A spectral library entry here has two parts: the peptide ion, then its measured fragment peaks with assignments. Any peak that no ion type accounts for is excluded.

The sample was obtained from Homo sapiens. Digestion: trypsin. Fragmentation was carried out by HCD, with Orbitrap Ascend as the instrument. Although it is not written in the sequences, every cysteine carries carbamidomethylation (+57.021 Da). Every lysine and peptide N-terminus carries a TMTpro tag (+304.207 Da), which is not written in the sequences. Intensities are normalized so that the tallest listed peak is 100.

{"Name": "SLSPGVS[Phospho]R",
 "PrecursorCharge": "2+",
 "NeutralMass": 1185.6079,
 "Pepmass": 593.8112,
 "peak_list": [[175.119, 1.22, "y1"], [497.282, 1.75, "y5-H3PO4"], [505.330, 1.14, "b2"], [544.822, 100.00, "precursor-H3PO4²⁺"], [746.435, 1.37, "b5"]]}
Estimated confidence: strong
Close rivals: SLS[Phospho]PGVSR [very weak]

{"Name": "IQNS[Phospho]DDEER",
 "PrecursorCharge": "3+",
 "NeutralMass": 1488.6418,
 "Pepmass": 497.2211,
 "peak_list": [[158.093, 4.31, "y1-NH3"], [175.119, 25.66, "y1"], [286.151, 4.49, "y2-H2O"], [287.135, 2.23, "y2-NH3"], [304.162, 27.56, "y2"], [305.215, 23.44, "tag ion"], [366.644, 2.91, "y6-H3PO4²⁺"], [390.304, 25.63, "a1"], [415.194, 10.17, "y3-H2O"], [418.299, 100.00, "b1"], [423.665, 4.58, "y7-H3PO4²⁺"], [433.205, 23.68, "y3"], [464.563, 2.57, "precursor-H3PO4³⁺"], [518.363, 2.46, "a2"], [530.221, 5.69, "y4-H2O"], [546.358, 32.67, "b2"], [548.232, 33.59, "y4"], [643.375, 4.54, "b3-NH3"], [645.249, 2.30, "y5-H2O"], [660.401, 9.49, "b3"], [663.259, 16.21, "y5"], [732.280, 16.46, "y6-H3PO4"], [846.323, 42.90, "y7-H3PO4"]]}
Estimated confidence: very strong

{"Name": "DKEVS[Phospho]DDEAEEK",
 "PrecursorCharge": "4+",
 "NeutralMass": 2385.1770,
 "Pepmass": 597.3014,
 "peak_list": [[173.092, 13.39, "int(EA-CO)"], [201.087, 17.60, "int(EA)"], [226.163, 6.93, "y1²⁺"], [241.082, 12.43, "int(EE-H2O)"], [245.077, 7.23, "int(DE)"], [259.092, 4.91, "int(EE)"], [281.680, 17.50, "y2-H2O²⁺"], [305.214, 11.22, "tag ion"], [346.201, 5.30, "y3-H2O²⁺"], [381.720, 3.19, "y4-H2O²⁺"], [420.241, 9.30, "b1"], [426.775, 17.33, "b2²⁺"], [451.320, 92.63, "y1"], [491.297, 45.80, "b3²⁺"], [540.831, 18.71, "b4²⁺"], [562.352, 16.63, "y2-H2O"], [575.342, 7.95, "b5-H3PO4²⁺"], [580.363, 86.82, "y2"], [632.856, 27.61, "b6-H3PO4²⁺"], [681.838, 3.53, "b6²⁺"], [690.369, 84.33, "b7-H3PO4²⁺"], [691.396, 14.93, "y3-H2O"], [709.405, 40.48, "y3"], [739.357, 19.41, "b7²⁺"], [754.890, 100.00, "b8-H3PO4²⁺"], [780.442, 12.02, "y4"], [790.409, 55.96, "b9-H3PO4²⁺"], [803.879, 26.22, "b8²⁺"], [839.396, 11.28, "b9²⁺"], [854.930, 19.58, "b10-H3PO4²⁺"], [903.916, 3.52, "b10²⁺"]]}
Estimated confidence: very strong

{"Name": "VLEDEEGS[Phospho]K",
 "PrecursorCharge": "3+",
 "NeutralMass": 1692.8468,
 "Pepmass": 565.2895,
 "peak_list": [[217.082, 9.57, "int(ED-CO)"], [227.066, 10.86, "int(ED-H2O)"], [241.082, 9.75, "int(EE-H2O)"], [243.134, 3.70, "int(LE)"], [245.077, 28.64, "int(ED)"], [259.092, 6.04, "int(EE)"], [260.674, 20.39, "y2-H3PO4²⁺"], [289.185, 79.44, "y3-H3PO4²⁺"], [305.214, 20.69, "tag ion"], [356.108, 6.54, "int(EDE-H2O)"], [358.161, 6.37, "int(LED)"], [374.119, 4.72, "int(EDE)"], [376.288, 11.72, "a1"], [404.283, 69.14, "b1"], [451.320, 28.96, "y1"], [489.372, 3.25, "a2"], [517.367, 61.52, "b2"], [520.341, 21.84, "y2-H3PO4"], [577.363, 100.00, "y3-H3PO4"], [618.319, 9.62, "y2"], [618.414, 6.56, "a3"], [646.409, 60.60, "b3"], [675.339, 6.78, "y3"], [706.405, 21.18, "y4-H3PO4"], [743.425, 6.88, "b4-H2O"], [761.436, 98.78, "b4"], [786.371, 3.75, "y4-H2O"], [835.449, 3.15, "y5-H3PO4"], [862.484, 10.29, "a5"], [872.468, 5.33, "b5-H2O"], [890.478, 67.63, "b5"], [950.474, 2.99, "y6-H3PO4"], [991.526, 3.52, "a6"], [1019.521, 15.82, "b6"]]}
Estimated confidence: very strong

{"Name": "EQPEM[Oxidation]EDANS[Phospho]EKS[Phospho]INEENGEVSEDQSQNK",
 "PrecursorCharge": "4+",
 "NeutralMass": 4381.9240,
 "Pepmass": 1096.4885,
 "peak_list": [[199.071, 8.82, "int(SE-H2O)"], [216.098, 11.37, "int(QS)"], [217.082, 9.50, "int(SE)"], [226.082, 7.78, "int(NE-H2O)"], [244.092, 14.55, "int(NE)"], [305.213, 18.68, "tag ion"], [314.098, 6.32, "int(SED-H2O)"], [332.109, 8.37, "int(SED)"], [434.256, 29.71, "b1"], [451.319, 61.43, "y1"], [548.336, 8.03, "y2-NH3"], [562.315, 71.78, "b2"], [565.363, 100.00, "y2"], [676.395, 26.07, "y3-NH3"], [693.421, 41.60, "y3"], [762.441, 6.43, "y4-H2O"], [763.425, 10.75, "y4-NH3"], [780.452, 80.66, "y4"], [788.410, 25.27, "b4"], [891.483, 18.65, "y5-NH3"], [908.511, 13.65, "y5"], [935.437, 10.00, "b5"], [997.981, 9.83, "b12-H3PO4²⁺"], [1000.487, 7.57, "b6-CH4SO"], [1006.512, 11.43, "y6-NH3"], [1023.538, 26.05, "y6"], [1046.978, 10.44, "b12²⁺"], [1064.486, 13.16, "b6"], [1081.482, 6.98, "b13-H3PO4²⁺"], [1081.979, 11.82, "b13-H3PO4²⁺+i"], [1115.515, 11.35, "b7-CH4SO"], [1138.023, 15.89, "b14-H3PO4²⁺"], [1138.524, 28.42, "b14-H3PO4²⁺+i"], [1152.583, 13.11, "y7"], [1179.514, 21.98, "b7"], [1222.593, 13.02, "y8-NH3"], [1239.614, 45.04, "y8"], [1250.552, 16.89, "b8"], [1324.101, 6.41, "b17-H3PO4²⁺"], [1338.687, 11.57, "y9"], [1364.597, 15.98, "b9"], [1562.660, 7.03, "b11-H3PO4"]]}
Estimated confidence: very strong